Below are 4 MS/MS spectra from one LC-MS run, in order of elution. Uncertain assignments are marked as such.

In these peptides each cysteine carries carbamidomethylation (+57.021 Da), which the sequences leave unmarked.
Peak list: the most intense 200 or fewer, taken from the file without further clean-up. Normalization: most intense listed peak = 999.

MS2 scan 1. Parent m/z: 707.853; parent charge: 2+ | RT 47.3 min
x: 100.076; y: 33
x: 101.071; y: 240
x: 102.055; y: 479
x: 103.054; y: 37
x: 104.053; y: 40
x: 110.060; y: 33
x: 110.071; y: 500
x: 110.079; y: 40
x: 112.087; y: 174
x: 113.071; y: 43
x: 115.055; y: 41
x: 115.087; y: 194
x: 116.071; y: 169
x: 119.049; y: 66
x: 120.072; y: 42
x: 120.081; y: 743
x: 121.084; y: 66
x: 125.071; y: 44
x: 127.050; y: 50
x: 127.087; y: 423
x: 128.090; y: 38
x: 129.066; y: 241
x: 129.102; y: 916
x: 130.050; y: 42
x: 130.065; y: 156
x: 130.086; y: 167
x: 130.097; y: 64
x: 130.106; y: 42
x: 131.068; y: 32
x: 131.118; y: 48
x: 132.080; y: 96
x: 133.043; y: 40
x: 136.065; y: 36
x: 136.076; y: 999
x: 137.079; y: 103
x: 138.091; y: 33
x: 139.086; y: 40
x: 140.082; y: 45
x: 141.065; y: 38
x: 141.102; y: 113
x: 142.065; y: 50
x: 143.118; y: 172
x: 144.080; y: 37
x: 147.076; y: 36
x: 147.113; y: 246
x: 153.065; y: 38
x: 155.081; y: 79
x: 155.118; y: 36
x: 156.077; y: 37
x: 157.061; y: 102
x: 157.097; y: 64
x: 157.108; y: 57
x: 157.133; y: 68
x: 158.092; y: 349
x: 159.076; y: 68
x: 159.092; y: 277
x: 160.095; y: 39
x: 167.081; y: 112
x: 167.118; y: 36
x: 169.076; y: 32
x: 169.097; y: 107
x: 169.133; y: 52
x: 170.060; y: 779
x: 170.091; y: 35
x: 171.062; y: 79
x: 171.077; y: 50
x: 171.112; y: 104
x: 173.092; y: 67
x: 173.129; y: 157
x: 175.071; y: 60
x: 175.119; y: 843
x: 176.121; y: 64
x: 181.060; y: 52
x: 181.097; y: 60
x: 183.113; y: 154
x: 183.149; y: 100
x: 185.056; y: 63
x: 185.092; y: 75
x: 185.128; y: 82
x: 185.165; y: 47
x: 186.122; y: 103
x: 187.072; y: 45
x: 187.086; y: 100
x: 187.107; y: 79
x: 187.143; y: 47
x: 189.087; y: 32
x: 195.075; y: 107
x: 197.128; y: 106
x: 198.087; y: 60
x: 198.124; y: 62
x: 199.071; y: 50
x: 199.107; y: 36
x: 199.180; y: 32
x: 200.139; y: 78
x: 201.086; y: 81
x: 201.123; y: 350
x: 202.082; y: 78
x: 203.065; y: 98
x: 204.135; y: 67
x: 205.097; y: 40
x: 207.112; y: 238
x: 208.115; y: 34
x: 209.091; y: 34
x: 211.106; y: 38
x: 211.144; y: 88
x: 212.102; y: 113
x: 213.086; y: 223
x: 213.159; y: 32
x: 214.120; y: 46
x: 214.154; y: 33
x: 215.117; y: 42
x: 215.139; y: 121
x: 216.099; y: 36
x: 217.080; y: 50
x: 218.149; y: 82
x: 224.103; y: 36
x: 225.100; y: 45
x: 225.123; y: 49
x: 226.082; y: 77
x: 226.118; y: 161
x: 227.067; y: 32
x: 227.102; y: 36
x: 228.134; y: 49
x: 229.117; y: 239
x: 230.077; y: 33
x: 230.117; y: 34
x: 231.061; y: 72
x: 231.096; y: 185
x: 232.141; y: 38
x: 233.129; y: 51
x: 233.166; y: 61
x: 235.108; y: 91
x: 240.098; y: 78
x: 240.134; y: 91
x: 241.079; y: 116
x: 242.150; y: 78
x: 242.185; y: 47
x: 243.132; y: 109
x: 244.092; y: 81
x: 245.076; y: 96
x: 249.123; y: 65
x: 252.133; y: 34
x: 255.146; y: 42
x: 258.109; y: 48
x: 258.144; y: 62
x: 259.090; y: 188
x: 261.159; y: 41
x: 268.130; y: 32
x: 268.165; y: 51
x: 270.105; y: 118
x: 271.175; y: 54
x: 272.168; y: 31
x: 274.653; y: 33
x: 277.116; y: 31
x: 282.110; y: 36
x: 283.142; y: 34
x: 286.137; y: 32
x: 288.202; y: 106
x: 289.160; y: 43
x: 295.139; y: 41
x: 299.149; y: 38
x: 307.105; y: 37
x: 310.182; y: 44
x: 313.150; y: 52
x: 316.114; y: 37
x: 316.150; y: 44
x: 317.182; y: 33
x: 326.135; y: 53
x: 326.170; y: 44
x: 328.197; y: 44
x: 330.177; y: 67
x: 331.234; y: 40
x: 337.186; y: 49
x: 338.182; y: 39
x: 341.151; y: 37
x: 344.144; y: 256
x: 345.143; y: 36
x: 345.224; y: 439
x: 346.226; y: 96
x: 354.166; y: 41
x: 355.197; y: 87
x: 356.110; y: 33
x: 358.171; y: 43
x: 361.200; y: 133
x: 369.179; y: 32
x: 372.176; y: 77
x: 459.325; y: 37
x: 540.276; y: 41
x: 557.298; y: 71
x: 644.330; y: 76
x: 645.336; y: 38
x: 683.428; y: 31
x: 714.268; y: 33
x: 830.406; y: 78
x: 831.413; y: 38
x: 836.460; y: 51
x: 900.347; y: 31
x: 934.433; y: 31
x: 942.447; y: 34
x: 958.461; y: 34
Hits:
#1 IDDLQWSPDGIR 0.50
#2 IDDLQWSPDGLR 0.50
Peak identities under the best match:
y1 175.119
y3 345.224
a2 201.123
y1-NH3 158.092
W immonium 159.092
b3 344.144
Q immonium 101.071
b2 229.117
R-NH3 immonium 112.087
y2 288.202
y3 13C 346.226
y7 830.406
y6 644.330
y5 557.298
y1 13C 176.121
y1-H2O 157.108
y2-NH3 271.175
b3-H2O 326.135
y3-NH3 328.197
a3 316.150
y5-NH3 540.276
W immonium 13C 160.095
b2-H2O 211.106
y6 13C 645.336
y7 13C 831.413
b3 13C 345.143
y8 958.461

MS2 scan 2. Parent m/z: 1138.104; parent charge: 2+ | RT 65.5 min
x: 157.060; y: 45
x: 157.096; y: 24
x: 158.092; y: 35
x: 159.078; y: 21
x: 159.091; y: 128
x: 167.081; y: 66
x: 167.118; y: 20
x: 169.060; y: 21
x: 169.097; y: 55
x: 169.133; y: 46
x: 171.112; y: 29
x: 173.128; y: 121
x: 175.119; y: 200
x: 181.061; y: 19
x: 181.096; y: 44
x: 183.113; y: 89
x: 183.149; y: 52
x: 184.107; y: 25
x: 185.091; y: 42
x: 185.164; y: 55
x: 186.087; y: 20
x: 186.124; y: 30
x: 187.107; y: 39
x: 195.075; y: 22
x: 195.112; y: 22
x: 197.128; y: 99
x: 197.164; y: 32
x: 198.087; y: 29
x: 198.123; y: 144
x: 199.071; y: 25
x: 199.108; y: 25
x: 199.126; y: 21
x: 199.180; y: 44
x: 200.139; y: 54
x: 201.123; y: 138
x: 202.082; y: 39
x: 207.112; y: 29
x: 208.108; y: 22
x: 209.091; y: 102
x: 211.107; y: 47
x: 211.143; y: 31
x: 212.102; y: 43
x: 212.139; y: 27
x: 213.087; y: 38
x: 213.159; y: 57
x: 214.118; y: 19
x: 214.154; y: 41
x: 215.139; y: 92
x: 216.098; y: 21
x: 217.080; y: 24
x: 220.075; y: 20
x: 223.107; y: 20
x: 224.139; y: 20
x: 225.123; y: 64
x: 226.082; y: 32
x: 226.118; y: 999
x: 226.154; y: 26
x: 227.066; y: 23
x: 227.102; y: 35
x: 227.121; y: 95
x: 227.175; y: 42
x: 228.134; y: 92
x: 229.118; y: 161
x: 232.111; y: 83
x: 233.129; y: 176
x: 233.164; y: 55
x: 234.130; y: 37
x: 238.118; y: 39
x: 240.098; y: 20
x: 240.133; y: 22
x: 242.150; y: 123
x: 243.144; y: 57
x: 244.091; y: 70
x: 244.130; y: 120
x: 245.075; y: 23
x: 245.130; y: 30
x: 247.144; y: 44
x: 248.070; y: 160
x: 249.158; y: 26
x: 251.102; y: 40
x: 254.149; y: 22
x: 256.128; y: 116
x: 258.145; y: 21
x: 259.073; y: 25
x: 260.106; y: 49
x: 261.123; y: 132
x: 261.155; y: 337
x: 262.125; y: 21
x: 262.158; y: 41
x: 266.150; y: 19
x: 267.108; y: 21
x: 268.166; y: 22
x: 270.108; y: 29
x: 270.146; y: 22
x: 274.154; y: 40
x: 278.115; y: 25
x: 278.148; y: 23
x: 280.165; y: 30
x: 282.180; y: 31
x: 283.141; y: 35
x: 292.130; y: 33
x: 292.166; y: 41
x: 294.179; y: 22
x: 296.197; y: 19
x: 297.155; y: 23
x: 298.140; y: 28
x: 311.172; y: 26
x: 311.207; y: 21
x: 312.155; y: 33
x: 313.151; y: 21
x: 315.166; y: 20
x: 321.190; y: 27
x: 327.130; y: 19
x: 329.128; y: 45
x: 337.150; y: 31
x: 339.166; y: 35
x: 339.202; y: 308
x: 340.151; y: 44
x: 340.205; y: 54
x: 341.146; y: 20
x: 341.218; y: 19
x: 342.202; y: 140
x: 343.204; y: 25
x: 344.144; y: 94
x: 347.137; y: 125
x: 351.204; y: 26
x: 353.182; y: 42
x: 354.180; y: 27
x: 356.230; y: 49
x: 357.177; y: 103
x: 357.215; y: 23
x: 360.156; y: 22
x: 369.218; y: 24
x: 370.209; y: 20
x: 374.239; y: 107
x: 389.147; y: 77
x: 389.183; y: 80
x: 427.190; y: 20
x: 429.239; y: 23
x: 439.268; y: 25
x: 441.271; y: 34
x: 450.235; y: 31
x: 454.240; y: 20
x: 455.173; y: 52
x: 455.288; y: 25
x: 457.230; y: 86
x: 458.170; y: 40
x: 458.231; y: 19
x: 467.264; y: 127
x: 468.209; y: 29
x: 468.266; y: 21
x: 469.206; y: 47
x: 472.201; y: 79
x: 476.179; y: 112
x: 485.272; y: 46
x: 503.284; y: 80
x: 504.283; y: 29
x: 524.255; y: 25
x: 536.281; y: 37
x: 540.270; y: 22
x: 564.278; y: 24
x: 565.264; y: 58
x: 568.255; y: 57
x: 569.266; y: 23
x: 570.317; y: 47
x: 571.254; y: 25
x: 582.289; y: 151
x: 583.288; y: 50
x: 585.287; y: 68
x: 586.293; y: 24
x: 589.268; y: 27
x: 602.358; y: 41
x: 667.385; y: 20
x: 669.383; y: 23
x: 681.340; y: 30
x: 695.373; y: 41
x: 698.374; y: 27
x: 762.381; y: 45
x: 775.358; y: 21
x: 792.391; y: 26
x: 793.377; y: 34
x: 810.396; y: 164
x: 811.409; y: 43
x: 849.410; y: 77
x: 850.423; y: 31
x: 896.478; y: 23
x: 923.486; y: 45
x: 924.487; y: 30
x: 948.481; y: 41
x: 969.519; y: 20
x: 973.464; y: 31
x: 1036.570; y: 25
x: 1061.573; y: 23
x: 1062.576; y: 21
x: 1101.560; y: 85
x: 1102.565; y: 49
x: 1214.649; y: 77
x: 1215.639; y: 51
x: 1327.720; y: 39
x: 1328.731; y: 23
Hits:
#1 KYPQLQDLDILVSCVEINK 0.90
Peak identities:
y2 261.155
y2-NH3 244.130
y3 374.239
b9 1101.560
y4 503.284
b10 1214.649
y7 849.410
y2-H2O 243.144
y3-H2O 356.230
b9 13C 1102.565
y4-H2O 485.272
y6 762.381
y2 13C 262.158
b2 292.166
y5 602.358
y8 948.481
b2-H2O 274.154
b11 1327.720
y2-NH3 13C 245.130
y4 13C 504.283
y9 1061.573
b11 13C 1328.731
y3-NH3 357.215
y9 13C 1062.576
b8-NH3 969.519

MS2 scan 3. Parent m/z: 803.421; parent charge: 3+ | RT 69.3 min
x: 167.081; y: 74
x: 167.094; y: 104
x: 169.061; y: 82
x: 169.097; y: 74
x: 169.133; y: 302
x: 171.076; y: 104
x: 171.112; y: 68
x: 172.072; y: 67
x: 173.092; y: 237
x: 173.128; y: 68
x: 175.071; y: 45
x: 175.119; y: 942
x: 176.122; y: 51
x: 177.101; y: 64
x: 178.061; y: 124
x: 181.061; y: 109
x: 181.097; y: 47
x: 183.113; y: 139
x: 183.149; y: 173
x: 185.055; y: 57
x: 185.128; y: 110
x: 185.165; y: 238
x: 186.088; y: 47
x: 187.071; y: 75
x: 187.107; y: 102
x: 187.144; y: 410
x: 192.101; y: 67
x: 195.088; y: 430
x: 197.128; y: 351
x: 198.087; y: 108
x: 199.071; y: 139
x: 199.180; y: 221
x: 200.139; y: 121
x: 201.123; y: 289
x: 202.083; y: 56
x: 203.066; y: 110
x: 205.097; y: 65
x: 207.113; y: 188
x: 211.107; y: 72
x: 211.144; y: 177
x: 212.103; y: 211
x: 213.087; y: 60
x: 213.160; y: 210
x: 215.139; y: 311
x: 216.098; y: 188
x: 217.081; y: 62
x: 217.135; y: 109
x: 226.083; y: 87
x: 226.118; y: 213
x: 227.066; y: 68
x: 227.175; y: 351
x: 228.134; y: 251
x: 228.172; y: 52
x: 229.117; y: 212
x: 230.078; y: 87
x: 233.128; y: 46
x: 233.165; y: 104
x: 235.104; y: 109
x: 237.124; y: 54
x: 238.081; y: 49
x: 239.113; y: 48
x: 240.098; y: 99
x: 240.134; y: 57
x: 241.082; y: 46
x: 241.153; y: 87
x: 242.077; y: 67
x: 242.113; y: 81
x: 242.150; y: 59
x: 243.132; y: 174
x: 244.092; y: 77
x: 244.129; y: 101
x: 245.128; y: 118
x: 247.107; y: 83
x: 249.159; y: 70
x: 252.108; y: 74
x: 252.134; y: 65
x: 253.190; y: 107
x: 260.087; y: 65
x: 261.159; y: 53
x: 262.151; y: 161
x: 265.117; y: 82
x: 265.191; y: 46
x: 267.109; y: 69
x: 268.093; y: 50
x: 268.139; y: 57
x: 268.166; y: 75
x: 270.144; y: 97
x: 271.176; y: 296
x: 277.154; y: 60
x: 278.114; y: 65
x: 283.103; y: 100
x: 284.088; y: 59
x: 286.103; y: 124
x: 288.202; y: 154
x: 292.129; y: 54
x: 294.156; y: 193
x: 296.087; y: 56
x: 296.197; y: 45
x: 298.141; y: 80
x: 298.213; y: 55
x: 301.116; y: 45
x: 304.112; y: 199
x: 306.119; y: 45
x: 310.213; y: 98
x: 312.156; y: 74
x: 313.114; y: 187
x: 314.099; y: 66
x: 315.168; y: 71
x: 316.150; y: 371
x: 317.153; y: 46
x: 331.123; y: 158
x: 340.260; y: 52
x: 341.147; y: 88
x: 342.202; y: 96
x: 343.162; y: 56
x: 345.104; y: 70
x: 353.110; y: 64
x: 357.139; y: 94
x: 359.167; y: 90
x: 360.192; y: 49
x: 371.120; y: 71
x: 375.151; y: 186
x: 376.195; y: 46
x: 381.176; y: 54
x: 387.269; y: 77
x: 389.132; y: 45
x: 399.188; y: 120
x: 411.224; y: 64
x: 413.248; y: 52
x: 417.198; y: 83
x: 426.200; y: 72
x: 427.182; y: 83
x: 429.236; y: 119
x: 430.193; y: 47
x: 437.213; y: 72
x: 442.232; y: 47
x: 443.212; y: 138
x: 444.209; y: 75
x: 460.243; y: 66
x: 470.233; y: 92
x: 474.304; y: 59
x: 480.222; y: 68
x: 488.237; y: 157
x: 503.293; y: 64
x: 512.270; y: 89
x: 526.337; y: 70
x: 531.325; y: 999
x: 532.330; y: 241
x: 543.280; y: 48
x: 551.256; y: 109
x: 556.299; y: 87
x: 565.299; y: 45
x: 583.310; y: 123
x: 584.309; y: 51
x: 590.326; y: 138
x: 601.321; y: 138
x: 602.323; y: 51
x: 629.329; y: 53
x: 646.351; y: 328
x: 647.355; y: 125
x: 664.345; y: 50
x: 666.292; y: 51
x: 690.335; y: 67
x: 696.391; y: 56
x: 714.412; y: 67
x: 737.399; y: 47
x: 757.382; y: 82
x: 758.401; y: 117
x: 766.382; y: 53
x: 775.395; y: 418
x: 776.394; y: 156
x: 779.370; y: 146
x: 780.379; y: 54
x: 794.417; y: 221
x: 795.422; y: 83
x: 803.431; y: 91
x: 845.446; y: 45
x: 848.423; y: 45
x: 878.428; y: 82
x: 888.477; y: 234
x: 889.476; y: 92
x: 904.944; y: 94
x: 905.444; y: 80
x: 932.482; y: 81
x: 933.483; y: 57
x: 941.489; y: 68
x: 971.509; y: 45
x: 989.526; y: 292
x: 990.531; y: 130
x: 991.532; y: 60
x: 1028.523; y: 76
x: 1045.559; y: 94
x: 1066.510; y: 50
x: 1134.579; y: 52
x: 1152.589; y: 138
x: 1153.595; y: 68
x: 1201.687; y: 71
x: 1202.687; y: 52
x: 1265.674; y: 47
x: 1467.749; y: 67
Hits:
#1 ATSDLLLVQSDLYTLEDGSVIR 0.99
Peak identities:
y5 531.325
y1 175.119
y7 775.395
internal SDL 316.150
y6 646.351
y2-NH3 271.176
y9 989.526
y5 13C 532.330
b2 173.092
y8 888.477
internal GSV-H2O 226.118
internal TSD 304.112
internal QSD-H2O 313.114
b4 375.151
internal QSD 331.123
b5 488.237
y7 13C 776.394
y2 288.202
y10 1152.589
b6 601.321
y9 13C 990.531
y6 13C 647.355
internal TSD-H2O 286.103
b6-H2O 583.310
internal SDLL 429.236
internal GSV 244.129
internal DLL 342.202
b4-H2O 357.139
y8 13C 889.476
internal TSDL 417.198
y7-H2O 757.382
b3-H2O 242.113
internal SDL-H2O 298.141
y3 387.269
internal QSDL 444.209
y6-NH3^2 315.168
y10 13C 1153.595
internal DGS-H2O 242.077
a5 460.243
internal DGS 260.087
y9 13C2 991.532
y4 474.304
b7-H2O 696.391
y6-NH3 629.329
internal LLL 340.260
y10-H2O 1134.579
b6 13C 602.323
y1 13C 176.122
b6-H2O 13C 584.309
y11 1265.674
internal VQSD 430.193
internal SDL 13C 317.153
internal EDGS 389.132
y9-H2O 971.509

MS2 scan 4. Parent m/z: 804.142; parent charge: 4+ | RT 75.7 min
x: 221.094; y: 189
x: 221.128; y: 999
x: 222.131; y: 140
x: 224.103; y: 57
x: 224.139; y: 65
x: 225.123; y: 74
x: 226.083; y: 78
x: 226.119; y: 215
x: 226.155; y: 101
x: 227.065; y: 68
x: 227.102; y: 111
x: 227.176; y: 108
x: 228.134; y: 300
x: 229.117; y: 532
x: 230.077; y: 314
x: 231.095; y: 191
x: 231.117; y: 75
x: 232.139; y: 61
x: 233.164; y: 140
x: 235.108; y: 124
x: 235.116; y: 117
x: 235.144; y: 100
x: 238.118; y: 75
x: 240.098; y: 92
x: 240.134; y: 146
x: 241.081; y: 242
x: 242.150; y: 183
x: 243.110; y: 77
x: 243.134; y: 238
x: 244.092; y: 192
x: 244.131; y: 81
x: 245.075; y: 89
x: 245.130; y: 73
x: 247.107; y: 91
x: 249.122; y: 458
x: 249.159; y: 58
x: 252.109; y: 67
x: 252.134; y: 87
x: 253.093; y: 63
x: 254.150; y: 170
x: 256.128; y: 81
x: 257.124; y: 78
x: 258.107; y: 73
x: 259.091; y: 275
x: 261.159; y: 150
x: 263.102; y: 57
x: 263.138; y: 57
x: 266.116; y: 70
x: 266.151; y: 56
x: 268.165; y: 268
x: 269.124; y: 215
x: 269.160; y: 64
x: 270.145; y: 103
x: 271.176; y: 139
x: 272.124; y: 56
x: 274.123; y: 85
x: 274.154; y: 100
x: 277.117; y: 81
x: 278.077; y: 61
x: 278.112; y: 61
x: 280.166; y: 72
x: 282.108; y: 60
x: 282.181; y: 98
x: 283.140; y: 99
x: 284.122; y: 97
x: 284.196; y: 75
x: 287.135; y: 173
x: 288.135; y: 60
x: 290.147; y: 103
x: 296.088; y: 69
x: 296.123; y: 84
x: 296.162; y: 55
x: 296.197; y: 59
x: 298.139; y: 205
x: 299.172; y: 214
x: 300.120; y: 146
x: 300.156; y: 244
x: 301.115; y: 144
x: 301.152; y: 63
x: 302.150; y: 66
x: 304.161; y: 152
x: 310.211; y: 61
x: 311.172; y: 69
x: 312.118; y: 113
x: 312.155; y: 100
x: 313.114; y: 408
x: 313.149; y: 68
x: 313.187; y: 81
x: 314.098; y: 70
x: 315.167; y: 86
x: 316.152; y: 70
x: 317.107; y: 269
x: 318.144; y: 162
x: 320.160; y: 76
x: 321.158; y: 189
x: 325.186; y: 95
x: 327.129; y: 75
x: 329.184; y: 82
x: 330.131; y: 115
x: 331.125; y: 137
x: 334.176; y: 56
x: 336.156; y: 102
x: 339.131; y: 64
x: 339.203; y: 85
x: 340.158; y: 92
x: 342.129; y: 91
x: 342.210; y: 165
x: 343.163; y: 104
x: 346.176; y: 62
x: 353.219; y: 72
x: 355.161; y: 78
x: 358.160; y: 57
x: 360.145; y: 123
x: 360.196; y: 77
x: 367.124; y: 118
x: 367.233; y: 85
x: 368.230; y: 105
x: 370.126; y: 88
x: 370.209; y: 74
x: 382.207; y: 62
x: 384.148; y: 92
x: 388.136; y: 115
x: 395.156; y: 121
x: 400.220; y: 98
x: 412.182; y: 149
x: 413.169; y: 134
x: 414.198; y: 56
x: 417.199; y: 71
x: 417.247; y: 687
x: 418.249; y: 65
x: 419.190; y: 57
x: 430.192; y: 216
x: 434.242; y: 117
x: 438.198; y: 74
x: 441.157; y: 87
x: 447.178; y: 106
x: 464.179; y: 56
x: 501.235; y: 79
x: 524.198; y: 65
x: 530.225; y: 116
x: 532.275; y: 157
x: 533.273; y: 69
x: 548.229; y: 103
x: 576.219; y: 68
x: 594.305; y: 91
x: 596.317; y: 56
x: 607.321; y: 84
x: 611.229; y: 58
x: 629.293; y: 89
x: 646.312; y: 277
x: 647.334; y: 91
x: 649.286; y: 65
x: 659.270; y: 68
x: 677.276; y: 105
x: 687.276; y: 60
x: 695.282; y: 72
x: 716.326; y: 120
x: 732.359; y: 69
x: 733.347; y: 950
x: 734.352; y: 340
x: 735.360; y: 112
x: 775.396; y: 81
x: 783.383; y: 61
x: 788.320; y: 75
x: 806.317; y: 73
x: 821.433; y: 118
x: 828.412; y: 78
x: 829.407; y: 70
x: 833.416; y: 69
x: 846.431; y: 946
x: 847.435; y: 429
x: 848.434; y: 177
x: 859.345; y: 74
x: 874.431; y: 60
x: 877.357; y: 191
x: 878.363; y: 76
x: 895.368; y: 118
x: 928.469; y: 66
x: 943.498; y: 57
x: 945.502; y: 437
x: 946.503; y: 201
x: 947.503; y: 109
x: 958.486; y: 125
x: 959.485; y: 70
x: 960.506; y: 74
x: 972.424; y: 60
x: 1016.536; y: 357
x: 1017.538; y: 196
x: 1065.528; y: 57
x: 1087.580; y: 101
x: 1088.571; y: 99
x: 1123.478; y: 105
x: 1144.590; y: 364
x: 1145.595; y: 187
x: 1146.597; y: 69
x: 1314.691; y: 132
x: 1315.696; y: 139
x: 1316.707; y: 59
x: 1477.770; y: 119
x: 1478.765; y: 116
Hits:
#1 TFSTEEEAIDLANDTVYGLGAAVISNDLER 0.99
Peak identities:
a2 221.128
y6 733.347
y7 846.431
y3 417.247
internal ID 229.117
b2 249.122
y8 945.502
y7 13C 847.435
internal NDT-H2O 313.114
y11 1144.590
y9 1016.536
y6 13C 734.352
internal ND 230.077
internal GLG 228.134
y5 646.312
internal EE 259.091
internal SND 317.107
internal AID 300.156
internal EE-H2O 241.081
internal LE 243.134
internal NDTV 430.192
internal LAN 299.172
internal DTV-H2O 298.139
y8 13C 946.503
y9 13C 1017.538
b8-H2O 877.357
internal TE 231.095
internal YG 221.094
y11 13C 1145.595
internal LGA 242.150
y7 13C2 848.434
y2-NH3 287.135
b3-H2O 318.144
y4 532.275
y2 304.161
internal AND 301.115
a2 13C 222.131
y13 13C 1315.696
internal NDT 331.125
y13 1314.691
internal FS 235.108
y6-NH3 716.326
y14 1477.770
b8 895.368
y14 13C 1478.765
internal EEE 388.136
internal EEA 330.131
internal EEA-H2O 312.118
y6 13C2 735.360
y8 13C2 947.503
b10 1123.478
b6-H2O 677.276
internal NDL 343.163
b5-H2O 548.229
b3 336.156
y10 1087.580
internal VY-CO 235.144
y3-NH3 400.220
y5-NH3 629.293
internal EEE-H2O 370.126
internal ISN 315.167
internal LGAA 313.187
y7-H2O 828.412
internal VYG 320.160
b8-H2O 13C 878.363
b2-H2O 231.117
internal AVI 284.196
internal LE-H2O 225.123
b7-H2O 806.317
b6 695.282
internal DTV 316.152
y11 13C2 1146.597
y8-NH3 928.469
y3 13C 418.249
y2-NH3 13C 288.135
y13 13C2 1316.707
internal DLE 358.160
internal VY 263.138
b4-H2O 419.190
internal DLAN 414.198
internal YGL 334.176

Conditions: enzyme=trypsin. The technique used to fragment the peptides was HCD.